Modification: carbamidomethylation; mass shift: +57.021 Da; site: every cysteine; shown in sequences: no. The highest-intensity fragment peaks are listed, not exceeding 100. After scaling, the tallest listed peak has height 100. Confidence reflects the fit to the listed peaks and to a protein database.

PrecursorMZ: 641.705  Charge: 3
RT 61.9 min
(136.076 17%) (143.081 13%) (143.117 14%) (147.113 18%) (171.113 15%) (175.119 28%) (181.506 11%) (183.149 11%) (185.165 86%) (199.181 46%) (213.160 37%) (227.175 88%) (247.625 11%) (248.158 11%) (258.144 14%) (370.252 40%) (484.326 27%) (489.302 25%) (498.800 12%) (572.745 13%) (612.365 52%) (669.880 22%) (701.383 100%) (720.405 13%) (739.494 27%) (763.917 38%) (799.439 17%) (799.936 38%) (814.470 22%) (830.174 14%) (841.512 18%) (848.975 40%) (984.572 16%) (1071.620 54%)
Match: ILVASTDGGLAADVRPLVR
Probability correct: 99%
Lower-ranked matches: none
PTMs: none
Chemical formula: C84H147N25O26
Monoisotopic mass: 1922.0949 Da
Intensity explained: 62%
Order taken from the database: S5-T6, G8-L10, A11-D13, V14-R15, P16-V18
Interpreted peaks: AA internal at 143.081; VA-CO internal at 143.117; VA internal at 171.113; y1 at 175.119; LV-CO internal at 185.165; a2 at 199.181; LV internal at 213.160; b2 at 227.175; VAS internal at 258.144; y6^2 at 370.252; y4 at 484.326; y9^2 at 498.800; y12^2 at 612.365; y13^2 at 669.880; b15^2 at 720.405; y6 at 739.494; y15^2 at 763.917; y16^2 at 799.439; y17^2 at 848.975

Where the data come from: The protein sample was treated with trypsin for digestion. MS2 spectra: HCD, acquired on Q Exactive.